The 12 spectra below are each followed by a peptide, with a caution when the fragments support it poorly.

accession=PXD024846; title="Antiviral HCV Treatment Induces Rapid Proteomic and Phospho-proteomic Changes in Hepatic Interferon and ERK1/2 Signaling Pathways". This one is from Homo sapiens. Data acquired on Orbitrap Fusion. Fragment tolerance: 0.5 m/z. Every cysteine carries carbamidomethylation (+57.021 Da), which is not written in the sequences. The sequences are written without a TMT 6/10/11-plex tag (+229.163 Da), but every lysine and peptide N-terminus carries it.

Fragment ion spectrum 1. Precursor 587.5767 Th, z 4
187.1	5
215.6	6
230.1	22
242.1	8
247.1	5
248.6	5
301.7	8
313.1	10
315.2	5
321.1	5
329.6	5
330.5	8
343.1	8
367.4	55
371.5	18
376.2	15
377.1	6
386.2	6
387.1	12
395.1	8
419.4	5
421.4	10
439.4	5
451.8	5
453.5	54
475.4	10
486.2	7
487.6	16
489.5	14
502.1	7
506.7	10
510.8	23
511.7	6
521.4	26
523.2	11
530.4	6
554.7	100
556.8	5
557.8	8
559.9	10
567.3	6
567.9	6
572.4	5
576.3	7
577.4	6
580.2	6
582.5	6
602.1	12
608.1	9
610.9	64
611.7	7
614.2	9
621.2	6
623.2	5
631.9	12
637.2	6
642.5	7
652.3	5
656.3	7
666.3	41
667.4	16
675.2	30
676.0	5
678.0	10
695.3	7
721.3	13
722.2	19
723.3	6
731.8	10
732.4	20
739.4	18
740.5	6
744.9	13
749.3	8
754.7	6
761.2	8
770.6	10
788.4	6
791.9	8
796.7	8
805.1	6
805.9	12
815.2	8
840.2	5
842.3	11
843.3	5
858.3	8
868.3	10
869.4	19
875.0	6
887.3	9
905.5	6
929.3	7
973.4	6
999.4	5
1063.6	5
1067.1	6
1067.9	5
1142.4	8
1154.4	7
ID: LS[Phospho]QTFLQLSDGDKK
How sure: 90%
Other candidates: LSQT[Phospho]FLQLSDGDKK (confidence 5%)
Positional isomers that this scan does not fully resolve.
Explained intensity: 39%; From protein: Dedicator of cytokinesis protein 2 (DOCK2, Q92608); Protein's organism: Homo sapiens
Peak assignments (first sequence):
mz,ion
376.2,y1
367.4,y2^2+
905.5,y4
453.5,y4^2+
510.8,y5^2+
554.7,y6^2+
610.9,y7^2+
675.2,y8^2+
731.8,y9^2+
805.1,y10^2+
343.1,b1
739.4,b4
999.4,b6
721.3,b4-H2O
869.4,b5-NH3
315.2,a1
722.2,b4-NH3 or b10^2+
740.5,b4 M+1

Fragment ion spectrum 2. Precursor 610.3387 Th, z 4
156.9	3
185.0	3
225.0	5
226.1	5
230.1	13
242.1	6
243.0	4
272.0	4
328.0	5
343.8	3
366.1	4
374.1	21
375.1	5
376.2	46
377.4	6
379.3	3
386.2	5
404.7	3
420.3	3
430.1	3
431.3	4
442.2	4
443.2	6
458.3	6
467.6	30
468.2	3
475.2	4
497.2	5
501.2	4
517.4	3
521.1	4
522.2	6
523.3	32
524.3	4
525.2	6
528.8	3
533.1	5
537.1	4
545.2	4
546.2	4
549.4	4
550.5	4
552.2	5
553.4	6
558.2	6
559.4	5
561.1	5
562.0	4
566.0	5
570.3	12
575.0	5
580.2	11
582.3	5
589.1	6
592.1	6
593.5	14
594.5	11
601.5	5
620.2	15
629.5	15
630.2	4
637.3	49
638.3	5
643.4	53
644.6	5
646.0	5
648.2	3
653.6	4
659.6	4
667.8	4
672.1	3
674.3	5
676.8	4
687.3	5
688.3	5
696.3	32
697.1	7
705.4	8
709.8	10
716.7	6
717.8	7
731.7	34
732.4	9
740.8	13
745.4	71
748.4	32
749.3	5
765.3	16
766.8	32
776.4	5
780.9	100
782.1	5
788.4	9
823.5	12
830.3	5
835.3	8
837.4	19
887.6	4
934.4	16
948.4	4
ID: ALRPPTS[Phospho]PGVFGALQNFK
How sure: 90%
Other candidates: ALRPPT[Phospho]SPGVFGALQNFK (confidence 10%)
Positional isomers that this scan does not fully resolve.
Explained intensity: 51%; From protein: Lysine-specific demethylase PHF2 (PHF2, O75151); Protein's organism: Homo sapiens
Peak assignments (first sequence):
mz,ion
376.2,y1
523.3,y2
637.3,y3
765.3,y4
570.3,b3
643.4,b10^2+
745.4,b12^2+
780.9,b13^2+
620.2,y3-NH3
748.4,y4-NH3
467.6,b7-H3PO4^2+
696.3,b12-H3PO4^2+
731.7,b13-H3PO4^2+
788.4,b14-H3PO4^2+
524.3,y2 M+1
638.3,y3 M+1
749.3,y4-NH3 M+1

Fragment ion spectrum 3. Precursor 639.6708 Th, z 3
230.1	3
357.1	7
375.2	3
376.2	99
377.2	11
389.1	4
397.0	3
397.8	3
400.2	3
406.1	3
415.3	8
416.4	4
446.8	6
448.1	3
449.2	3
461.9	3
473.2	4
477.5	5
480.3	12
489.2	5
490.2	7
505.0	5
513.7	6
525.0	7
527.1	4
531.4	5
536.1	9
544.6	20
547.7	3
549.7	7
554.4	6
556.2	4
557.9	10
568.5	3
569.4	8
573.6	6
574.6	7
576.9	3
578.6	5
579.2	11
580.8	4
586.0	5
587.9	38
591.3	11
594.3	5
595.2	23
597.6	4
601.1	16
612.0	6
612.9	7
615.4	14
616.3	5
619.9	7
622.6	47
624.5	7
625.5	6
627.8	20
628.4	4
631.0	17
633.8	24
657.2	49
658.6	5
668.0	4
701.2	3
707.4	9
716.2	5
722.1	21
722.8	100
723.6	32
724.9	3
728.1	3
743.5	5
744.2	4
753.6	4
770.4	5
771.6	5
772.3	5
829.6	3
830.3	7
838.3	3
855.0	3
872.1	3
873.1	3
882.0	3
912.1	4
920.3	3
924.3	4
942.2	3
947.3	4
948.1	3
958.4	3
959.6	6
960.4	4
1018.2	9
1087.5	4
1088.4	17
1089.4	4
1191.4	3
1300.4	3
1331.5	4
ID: GITNTLEESSS[Phospho]LK
How sure: 55%
Other candidates: GITNTLEESS[Phospho]SLK (confidence 30%); GITNTLEES[Phospho]SSLK (confidence 15%)
Positional isomers that this scan does not fully resolve.
From protein: DNA excision repair protein ERCC-5 (ERCC5, P28715); Protein's organism: Homo sapiens
Peak assignments (first sequence):
mz,ion
376.2,y1
489.2,y2
830.3,y5
480.3,y6^2+
1088.4,y7
601.1,y8^2+
400.2,b2
615.4,b4
829.6,b6
415.3,b6^2+
958.4,b7
1087.5,b8
587.9,b9^2+
622.6,b10-H2O^2+
722.8,b12-H3PO4^2+
473.2,a3
544.6,y7^2+ or b8^2+
579.2,b9-H2O^2+ or b9-NH3^2+
633.8,precursor-H2O^3+
377.2,y1 M+1
616.3,b4 M+1
1089.4,y7 M+1

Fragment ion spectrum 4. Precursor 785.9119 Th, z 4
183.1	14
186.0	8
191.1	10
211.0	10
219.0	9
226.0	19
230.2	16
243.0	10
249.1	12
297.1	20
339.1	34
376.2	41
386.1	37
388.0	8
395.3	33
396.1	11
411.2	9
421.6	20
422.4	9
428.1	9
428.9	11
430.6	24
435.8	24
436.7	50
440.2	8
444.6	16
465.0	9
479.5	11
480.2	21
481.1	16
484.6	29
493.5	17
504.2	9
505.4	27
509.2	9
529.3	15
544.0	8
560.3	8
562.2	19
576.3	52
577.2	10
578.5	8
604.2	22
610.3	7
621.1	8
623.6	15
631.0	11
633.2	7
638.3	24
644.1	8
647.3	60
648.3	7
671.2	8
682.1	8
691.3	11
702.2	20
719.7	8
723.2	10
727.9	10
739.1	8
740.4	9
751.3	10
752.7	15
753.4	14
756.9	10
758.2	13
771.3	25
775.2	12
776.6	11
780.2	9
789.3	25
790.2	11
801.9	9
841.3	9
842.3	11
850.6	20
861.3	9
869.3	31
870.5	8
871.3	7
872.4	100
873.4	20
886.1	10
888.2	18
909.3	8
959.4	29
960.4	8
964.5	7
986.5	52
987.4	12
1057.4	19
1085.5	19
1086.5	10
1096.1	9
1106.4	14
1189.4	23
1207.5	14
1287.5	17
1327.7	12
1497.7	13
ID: SSGTAS[Phospho]SVAFTPLQGLEIVNPQAAEK
How sure: 65%
Other candidates: SSGTASS[Phospho]VAFTPLQGLEIVNPQAAEK (confidence 20%); S[Phospho]SGTASSVAFTPLQGLEIVNPQAAEK (confidence 10%)
Positional isomers that this scan does not fully resolve.
From protein: U4/U6 small nuclear ribonucleoprotein Prp31 (PRPF31, Q8WWY3); Protein's organism: Homo sapiens
Peak assignments (first sequence):
mz,ion
376.2,y1
576.3,y3
647.3,y4
775.2,y5
388.0,y5^2+
872.4,y6
436.7,y6^2+
986.5,y7
1085.5,y8
1327.7,y10
562.2,b4
633.2,b5
1057.4,b9
386.1,b2-H2O
702.2,b6-H3PO4
789.3,b7-H3PO4
869.3,b7-H2O
959.4,b9-H3PO4
1106.4,b10-H3PO4
1207.5,b11-H3PO4
1287.5,b11-H2O
801.9,b15-H3PO4^2+
1497.7,b13-H2O or y12
577.2,y3 M+1
648.3,y4 M+1
790.2,b7-H3PO4 M+1
870.5,b7-H2O M+1
873.4,y6 M+1
960.4,b9-H3PO4 M+1
987.4,y7 M+1
1086.5,y8 M+1

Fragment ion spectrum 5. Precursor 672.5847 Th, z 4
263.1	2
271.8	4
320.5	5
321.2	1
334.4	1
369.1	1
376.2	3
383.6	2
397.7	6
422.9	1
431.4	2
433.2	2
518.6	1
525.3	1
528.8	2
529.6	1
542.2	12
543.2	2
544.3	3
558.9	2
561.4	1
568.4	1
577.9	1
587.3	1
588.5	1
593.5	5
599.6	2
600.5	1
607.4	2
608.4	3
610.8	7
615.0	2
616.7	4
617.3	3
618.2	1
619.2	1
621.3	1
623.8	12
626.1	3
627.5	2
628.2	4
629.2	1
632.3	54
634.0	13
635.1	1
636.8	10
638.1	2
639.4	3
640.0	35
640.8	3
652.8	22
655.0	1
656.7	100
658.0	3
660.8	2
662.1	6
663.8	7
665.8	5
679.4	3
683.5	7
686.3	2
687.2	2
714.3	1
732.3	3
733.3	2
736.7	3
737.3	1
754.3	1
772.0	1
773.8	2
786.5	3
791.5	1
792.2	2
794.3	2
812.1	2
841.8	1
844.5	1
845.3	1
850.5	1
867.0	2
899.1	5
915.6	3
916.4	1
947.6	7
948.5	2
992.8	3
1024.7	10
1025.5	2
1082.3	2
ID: SRS[Phospho]PGPPQVDGTPTM[Oxidation]SLERPPR
How sure: 80%
Other candidates: S[Phospho]RSPGPPQVDGTPTM[Oxidation]SLERPPR (confidence 15%)
Positional isomers that this scan does not fully resolve.
From protein: Phosphoinositide 3-kinase adapter protein 1 (PIK3AP1, Q6ZUJ8); Protein's organism: Homo sapiens
Peak assignments (first sequence):
mz,ion
679.4,y12^2+
786.5,y14^2+
899.1,y16^2+
947.6,y17^2+
632.3,y17^3+
1024.7,y19^2+
640.0,b3
794.3,b5
542.2,b3-H3PO4
271.8,b3-H3PO4^2+
639.4,b4-H3PO4
543.2,b3-H3PO4 M+1

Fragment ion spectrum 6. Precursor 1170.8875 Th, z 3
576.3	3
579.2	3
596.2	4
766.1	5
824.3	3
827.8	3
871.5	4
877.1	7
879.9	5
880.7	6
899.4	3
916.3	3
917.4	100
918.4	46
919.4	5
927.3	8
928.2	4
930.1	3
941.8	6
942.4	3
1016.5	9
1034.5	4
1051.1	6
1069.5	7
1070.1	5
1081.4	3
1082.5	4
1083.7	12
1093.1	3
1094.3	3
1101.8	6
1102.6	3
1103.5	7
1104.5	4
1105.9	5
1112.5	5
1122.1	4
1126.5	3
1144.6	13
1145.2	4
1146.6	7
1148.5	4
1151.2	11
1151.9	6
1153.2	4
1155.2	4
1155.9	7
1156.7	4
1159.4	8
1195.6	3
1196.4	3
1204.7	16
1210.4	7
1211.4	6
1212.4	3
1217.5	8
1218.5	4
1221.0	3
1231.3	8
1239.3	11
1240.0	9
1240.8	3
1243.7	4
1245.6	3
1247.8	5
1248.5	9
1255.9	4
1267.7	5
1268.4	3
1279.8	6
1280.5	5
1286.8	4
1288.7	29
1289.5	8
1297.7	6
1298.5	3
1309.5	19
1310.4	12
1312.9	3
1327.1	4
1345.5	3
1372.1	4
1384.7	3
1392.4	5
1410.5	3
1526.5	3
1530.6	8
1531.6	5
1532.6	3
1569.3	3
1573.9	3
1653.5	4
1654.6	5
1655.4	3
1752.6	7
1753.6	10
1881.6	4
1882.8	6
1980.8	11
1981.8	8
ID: QEEES[Phospho]LGQVTDQVEVNAQNSVPDEEAK
How sure: 99%
Explained intensity: 56%; From protein: Caldesmon (CALD1, Q05682); Protein's organism: Homo sapiens
Peak assignments:
mz,ion
576.3,y3
917.4,y6
1016.5,y7
1103.5,y8
1217.5,y9
1530.6,y12
879.9,y14^2+
1051.1,y17^2+
1151.2,y19^2+
1243.7,y21^2+
1082.5,b7
1210.4,b8
1309.5,b9
1410.5,b10
1752.6,b13
1980.8,b15
1083.7,b17^2+
1204.7,b19^2+
899.4,y6-H2O
927.3,b6-H3PO4
1112.5,b8-H3PO4
1882.8,b15-H3PO4
1034.5,b17-H3PO4^2+
1239.3,b20-H2O^2+
1288.7,b21-H2O^2+
1248.5,b21-H3PO4^2+ or b20^2+
918.4,y6 M+1
928.2,b6-H3PO4 M+1
1104.5,y8 M+1
1218.5,y9 M+1
1310.4,b9 M+1
1531.6,y12 M+1
1981.8,b15 M+1

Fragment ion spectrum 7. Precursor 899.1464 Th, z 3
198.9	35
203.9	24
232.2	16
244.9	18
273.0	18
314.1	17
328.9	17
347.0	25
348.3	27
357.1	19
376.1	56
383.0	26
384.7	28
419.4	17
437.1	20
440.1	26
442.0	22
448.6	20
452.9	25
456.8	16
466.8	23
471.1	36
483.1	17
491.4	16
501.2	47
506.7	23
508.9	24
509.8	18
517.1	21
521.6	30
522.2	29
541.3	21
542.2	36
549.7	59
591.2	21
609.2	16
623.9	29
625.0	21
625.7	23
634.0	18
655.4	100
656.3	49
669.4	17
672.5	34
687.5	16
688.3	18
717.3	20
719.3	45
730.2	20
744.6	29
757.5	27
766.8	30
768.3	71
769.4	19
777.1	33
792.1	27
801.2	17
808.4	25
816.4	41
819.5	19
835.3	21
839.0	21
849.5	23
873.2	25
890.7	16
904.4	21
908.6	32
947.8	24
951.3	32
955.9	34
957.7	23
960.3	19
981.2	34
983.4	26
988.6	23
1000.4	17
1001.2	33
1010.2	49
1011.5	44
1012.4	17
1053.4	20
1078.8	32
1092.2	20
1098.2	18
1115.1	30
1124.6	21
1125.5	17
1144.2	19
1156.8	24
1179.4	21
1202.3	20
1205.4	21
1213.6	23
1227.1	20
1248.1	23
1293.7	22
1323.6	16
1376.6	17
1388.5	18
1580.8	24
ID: LQALLQDLSEVSAPPLPPTS[Phospho]PGR
How sure: 90%
Other candidates: LQALLQDLSEVSAPPLPPT[Phospho]SPGR (confidence 5%)
Positional isomers that this scan does not fully resolve.
Explained intensity: 24%; From protein: Hexosaminidase D (HEXD, Q8WVB3); Protein's organism: Homo sapiens
Peak assignments (first sequence):
mz,ion
328.9,y3
904.4,y8
1001.2,y9
1098.2,y10
549.7,y10^2+
471.1,b2
542.2,b3
655.4,b4
768.3,b5
1124.6,b8
1000.4,y10-H3PO4
1323.6,b10-NH3
839.0,b14-H2O^2+
501.2,y9^2+ or y10-H3PO4^2+
983.4,a7 or y9-H2O
656.3,b4 M+1
769.4,b5 M+1
1125.5,b8 M+1

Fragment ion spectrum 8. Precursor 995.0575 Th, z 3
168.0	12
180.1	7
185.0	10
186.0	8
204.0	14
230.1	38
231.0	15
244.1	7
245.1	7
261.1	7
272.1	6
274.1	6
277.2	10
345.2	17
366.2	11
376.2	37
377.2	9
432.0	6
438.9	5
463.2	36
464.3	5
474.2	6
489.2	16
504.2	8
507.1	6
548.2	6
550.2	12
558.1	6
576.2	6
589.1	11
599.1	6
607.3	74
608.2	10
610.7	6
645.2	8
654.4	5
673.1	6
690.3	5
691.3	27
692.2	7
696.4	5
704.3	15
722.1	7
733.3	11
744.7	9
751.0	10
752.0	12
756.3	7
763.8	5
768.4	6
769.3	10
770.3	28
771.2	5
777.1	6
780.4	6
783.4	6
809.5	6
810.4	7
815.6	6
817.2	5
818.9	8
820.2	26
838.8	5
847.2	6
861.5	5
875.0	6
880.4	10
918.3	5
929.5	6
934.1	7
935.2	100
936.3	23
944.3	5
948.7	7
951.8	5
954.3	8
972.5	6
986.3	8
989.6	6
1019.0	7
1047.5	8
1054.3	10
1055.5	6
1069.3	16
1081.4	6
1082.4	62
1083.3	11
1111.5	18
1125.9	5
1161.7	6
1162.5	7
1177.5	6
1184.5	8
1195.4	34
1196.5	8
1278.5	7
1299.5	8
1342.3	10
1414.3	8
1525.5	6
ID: DSGSDEDFLM[Oxidation]EDDDDS[Phospho]DYGSSK
How sure: 99%
Explained intensity: 50%; From protein: Nuclear ubiquitous casein and cyclin-dependent kinase substrate 1 (NUCKS1, Q9H1E3); Protein's organism: Homo sapiens
Peak assignments:
mz,ion
376.2,y1
463.2,y2
550.2,y3
607.3,y4
770.3,y5
345.2,b1
489.2,b3
576.2,b4
691.3,b5
820.2,b6
935.2,b7
1195.4,b9
1342.3,b10
954.3,y7-H3PO4
1069.3,y8-H3PO4
1184.5,y9-H3PO4
1299.5,y10-H3PO4
548.2,a4
1082.4,b8 or y16^2+
377.2,y1 M+1
464.3,y2 M+1
608.2,y4 M+1
692.2,b5 M+1
771.2,y5 M+1
936.3,b7 M+1
1196.5,b9 M+1

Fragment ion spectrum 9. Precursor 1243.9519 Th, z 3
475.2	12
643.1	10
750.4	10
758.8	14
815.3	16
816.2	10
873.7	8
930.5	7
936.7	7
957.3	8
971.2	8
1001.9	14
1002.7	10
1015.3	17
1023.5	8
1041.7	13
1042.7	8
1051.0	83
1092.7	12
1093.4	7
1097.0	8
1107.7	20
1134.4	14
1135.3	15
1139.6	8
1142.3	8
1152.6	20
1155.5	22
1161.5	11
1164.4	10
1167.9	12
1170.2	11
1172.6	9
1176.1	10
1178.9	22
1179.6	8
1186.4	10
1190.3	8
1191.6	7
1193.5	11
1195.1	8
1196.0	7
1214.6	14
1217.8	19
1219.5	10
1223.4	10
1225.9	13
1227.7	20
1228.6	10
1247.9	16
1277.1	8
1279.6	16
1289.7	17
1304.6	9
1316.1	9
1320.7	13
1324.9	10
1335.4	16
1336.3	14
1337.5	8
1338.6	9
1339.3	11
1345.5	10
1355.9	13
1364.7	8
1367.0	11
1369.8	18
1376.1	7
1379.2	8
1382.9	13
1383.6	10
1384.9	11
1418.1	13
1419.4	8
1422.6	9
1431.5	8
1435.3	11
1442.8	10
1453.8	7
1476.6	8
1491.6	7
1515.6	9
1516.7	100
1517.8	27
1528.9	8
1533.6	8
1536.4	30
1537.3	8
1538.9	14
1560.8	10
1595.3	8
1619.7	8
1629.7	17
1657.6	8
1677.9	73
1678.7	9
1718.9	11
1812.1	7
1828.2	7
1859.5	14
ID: unidentified

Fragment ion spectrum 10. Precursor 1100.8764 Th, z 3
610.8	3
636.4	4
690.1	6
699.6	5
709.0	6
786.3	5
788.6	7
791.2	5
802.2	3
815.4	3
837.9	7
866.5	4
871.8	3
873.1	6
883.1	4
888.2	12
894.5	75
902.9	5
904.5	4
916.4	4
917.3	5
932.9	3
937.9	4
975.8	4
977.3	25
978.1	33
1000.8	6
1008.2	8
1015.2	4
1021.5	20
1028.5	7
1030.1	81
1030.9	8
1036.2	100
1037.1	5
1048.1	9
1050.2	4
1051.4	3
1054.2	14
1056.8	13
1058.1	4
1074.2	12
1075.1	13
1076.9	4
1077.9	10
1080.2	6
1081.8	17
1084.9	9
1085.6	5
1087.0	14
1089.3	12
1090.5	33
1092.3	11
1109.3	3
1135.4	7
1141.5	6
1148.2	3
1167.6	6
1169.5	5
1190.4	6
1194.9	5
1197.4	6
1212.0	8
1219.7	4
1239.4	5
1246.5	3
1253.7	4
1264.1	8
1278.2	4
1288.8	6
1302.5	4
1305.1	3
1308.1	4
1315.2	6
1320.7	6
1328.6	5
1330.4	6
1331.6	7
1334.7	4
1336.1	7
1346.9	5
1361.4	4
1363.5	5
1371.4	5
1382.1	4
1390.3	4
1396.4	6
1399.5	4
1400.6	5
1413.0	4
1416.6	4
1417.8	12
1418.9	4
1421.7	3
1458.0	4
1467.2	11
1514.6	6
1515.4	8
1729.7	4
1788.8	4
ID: FAELPEFRPEEVLPSPTLQS[Phospho]LATS[Phospho]PR
How sure: 60%
Other candidates: FAELPEFRPEEVLPSPTLQSLAT[Phospho]S[Phospho]PR (confidence 15%); FAELPEFRPEEVLPS[Phospho]PTLQSLATS[Phospho]PR (confidence 10%); FAELPEFRPEEVLPSPTLQS[Phospho]LAT[Phospho]SPR (confidence 5%)
Positional isomers that this scan does not fully resolve.
From protein: Protein capicua homolog (CIC, Q96RK0); Protein's organism: Homo sapiens
Peak assignments (first sequence):
mz,ion
916.4,b6
1219.7,b8
894.5,b13^2+
1084.9,b17^2+
1515.4,b24^2+
1416.6,y13-H3PO4
977.3,b15-H2O^2+
1417.8,y12 or a10

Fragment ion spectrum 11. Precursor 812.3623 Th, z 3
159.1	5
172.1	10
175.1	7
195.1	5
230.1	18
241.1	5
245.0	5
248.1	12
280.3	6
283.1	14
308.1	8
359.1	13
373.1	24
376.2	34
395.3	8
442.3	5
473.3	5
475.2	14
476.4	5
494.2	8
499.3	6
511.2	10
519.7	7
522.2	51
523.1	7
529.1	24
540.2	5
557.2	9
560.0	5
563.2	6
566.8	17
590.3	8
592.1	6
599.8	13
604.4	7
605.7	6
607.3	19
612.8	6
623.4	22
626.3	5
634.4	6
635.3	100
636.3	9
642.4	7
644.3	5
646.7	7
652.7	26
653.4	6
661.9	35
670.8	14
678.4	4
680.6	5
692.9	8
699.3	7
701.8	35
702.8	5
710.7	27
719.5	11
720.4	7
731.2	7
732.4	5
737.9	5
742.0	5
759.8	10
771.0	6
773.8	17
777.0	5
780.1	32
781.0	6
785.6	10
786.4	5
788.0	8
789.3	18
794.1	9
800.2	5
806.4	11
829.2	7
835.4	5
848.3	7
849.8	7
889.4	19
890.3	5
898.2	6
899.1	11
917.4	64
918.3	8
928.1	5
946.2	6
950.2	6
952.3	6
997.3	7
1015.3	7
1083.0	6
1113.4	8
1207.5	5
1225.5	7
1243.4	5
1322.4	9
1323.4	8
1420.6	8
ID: EYIPGQPPLSQS[Phospho]SDSS[Phospho]PTR
How sure: 75%
Other candidates: EYIPGQPPLSQSS[Phospho]DSS[Phospho]PTR (confidence 10%); EYIPGQPPLS[Phospho]QSSDSS[Phospho]PTR (confidence 10%)
Positional isomers that this scan does not fully resolve.
From protein: Bifunctional glutamate/proline--tRNA ligase (EPRS1, P07814); Protein's organism: Homo sapiens
Peak assignments (first sequence):
mz,ion
175.1,y1
373.1,y3
540.2,y4
829.2,y7
759.8,y13^2+
359.1,b1
522.2,b2
635.3,b3
732.4,b4
789.3,b5
917.4,b6
612.8,b9^2+
442.3,y4-H3PO4
529.1,y5-H3PO4
644.3,y6-H3PO4
731.2,y7-H3PO4
898.2,y8-H3PO4
1113.4,y10-H3PO4
557.2,y10-H3PO4^2+
1420.6,y13-H3PO4
710.7,y13-H3PO4^2+
1207.5,b9-NH3
494.2,a2
607.3,a3
889.4,a6
780.1,precursor-H3PO4^3+
806.4,precursor-H2O^3+
636.3,b3 M+1
918.3,b6 M+1

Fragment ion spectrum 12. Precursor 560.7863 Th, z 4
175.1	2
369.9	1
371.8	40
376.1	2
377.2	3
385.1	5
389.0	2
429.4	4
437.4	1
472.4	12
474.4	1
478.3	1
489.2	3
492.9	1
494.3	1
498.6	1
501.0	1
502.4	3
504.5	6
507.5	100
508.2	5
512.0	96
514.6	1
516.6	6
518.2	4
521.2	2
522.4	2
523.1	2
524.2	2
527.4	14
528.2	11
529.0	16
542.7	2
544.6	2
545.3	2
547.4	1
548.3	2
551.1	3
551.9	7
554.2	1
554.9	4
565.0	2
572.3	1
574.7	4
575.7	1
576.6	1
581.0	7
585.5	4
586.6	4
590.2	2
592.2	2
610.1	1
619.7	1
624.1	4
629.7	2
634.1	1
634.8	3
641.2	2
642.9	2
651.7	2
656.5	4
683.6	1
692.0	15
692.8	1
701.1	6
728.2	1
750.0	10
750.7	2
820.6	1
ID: IAASS[Phospho]SFRS[Phospho]SDKPIR
How sure: 20%
Other candidates: IAASS[Phospho]SFRSS[Phospho]DKPIR (confidence 20%); IAASS[Phospho]S[Phospho]FRSSDKPIR (confidence 15%); IAASSS[Phospho]FRS[Phospho]SDKPIR (confidence 15%); other (confidence 30%)
Positional isomers that this scan does not fully resolve.
Peak assignments (first sequence):
mz,ion
472.4,y9^3+
692.0,b10^2+
750.0,b11^2+
507.5,y7-H3PO4^2+
585.5,y8-H3PO4^2+
516.6,b8-H3PO4^2+
701.1,b11-H3PO4^2+